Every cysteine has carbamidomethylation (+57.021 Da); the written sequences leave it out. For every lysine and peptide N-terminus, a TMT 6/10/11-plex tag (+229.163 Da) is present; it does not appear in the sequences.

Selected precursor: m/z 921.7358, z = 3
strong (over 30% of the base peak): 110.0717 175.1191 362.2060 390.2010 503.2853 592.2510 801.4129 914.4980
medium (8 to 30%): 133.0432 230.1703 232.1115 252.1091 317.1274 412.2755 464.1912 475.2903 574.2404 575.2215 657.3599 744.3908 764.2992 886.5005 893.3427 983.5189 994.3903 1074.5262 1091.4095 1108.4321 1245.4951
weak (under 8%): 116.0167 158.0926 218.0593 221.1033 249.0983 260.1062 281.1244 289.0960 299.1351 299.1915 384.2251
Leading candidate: CLPGSGICVGCQHNTEGDQCER
Reliability: 0.99
Formula: C105[13C]4H176N35[15N]O40S4; Measured neutral mass: 2762.186 Da
Peak annotations:
175.1191	y1
464.1912	y3
592.2510	y4
764.2992	y6
893.3427	y7
994.3903	y8
1108.4321	y9
1245.4951	y10
390.2010	b1
503.2853	b2
657.3599	b4
744.3908	b5
801.4129	b6
914.4980	b7
1074.5262	b8
158.0926	y1-NH3
574.2404	y4-H2O
575.2215	y4-NH3
1091.4095	y9-NH3
362.2060	a1
475.2903	a2
886.5005	a7
218.0593	int GC
232.1115	int CV-CO
252.1091	int HN
260.1062	int CV
289.0960	int CQ
299.1351	int PGSG
317.1274	int CVG
110.0717	immonium H
133.0432	immonium C(cam)
230.1703	tag ion

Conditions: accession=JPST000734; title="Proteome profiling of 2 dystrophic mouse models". The sample comes from Mus musculus. Sample conditions: strain: C57BL/6 background; material: tibialis anterior muscle; health: mixed: healthy and Duchenne muscular dystrophy models; time: 16 weeks of age; multiplexed genotypes: wild type, mdx, mdx52 (3 mice each); fraction: IEF fraction 66. Digested with trypsin. Instrument and fragmentation method: Q Exactive, HCD.